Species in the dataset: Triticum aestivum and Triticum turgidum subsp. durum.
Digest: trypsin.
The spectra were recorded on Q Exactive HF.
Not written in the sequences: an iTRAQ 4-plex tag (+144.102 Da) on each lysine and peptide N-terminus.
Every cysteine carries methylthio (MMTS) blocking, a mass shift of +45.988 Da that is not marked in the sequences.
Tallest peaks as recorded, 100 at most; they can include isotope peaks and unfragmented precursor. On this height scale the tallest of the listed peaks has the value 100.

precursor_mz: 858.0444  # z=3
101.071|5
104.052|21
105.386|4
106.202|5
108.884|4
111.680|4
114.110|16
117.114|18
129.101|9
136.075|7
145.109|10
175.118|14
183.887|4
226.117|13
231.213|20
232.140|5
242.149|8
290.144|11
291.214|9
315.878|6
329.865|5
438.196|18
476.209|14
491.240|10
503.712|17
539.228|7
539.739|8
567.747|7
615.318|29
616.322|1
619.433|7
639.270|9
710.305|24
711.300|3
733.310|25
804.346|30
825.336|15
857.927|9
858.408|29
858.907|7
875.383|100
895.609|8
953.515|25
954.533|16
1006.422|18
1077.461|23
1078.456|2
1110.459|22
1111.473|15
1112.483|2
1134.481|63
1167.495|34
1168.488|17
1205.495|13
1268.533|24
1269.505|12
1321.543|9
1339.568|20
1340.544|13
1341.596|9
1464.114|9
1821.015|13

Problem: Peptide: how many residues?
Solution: 25 residues long.

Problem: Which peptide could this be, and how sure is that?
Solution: SGEEADAAMAGVATGGVEDAYGEDR
Match confidence: confident
Also possible: none

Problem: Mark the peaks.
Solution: [(875.383, "b8"), (1134.481, "b11"), (1167.495, "y11"), (804.346, "b7"), (733.310, "b6"), (1268.533, "y12"), (710.305, "y6"), (1077.461, "b10"), (1110.459, "y10"), (104.052, "imm M"), (1339.568, "y13"), (117.114, "reporter"), (1006.422, "b9"), (114.110, "reporter"), (825.336, "y7"), (476.209, "y4"), (175.118, "y1"), (290.144, "y2"), (145.109, "cleaved tag"), (639.270, "y5"), (136.075, "imm Y"), (232.140, "b1"), (1078.456, "b10 13C")]

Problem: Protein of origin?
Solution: Malic enzyme (TRITD_3Av1G182520, A0A9R0VM11, Triticum turgidum), residues 5 to 29; it is shared, with other genes numbering 3.